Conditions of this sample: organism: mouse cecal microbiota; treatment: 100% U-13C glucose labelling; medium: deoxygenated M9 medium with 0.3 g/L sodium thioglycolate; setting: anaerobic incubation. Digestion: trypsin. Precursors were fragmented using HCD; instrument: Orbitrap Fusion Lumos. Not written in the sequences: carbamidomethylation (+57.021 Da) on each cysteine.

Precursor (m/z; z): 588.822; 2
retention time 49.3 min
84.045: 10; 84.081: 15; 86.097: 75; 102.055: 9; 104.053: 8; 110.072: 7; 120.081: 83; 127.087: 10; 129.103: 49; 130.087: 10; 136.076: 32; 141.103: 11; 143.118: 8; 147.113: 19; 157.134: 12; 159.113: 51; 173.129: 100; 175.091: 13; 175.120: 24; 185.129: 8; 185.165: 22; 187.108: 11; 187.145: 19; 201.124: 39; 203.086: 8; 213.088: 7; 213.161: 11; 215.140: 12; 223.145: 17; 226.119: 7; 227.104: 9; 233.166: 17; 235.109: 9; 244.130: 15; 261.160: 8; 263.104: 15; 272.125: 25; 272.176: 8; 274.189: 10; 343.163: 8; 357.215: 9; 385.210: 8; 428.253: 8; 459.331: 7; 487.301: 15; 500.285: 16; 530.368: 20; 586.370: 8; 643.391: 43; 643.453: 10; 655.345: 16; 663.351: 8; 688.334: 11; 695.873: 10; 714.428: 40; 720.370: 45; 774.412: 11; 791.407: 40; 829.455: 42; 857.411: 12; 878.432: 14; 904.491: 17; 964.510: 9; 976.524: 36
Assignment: SLFDAGVNVVR (very strong)
Chemical formula: C52H85N15O16 | Matched intensity: 44% | Bonds covered: 8 of 10 | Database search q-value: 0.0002 | Measured neutral mass: 1175.629 Da | Order not fixed by the main ion series: S1-L2, N8-V9
Identified fragments:
86.10 → imm(L/I)
120.08 → imm(F)
173.13 → a2+
175.12 → y1+
201.12 → b2+
233.17 → LF-CO internal
235.11 → FD-CO internal
261.16 → LF internal
263.10 → FD internal
274.19 → y2+
343.16 → DAGV internal
487.30 → y4+
586.37 → y5+
643.39 → y6+
714.43 → y7+
829.46 → y8+
976.52 → y9+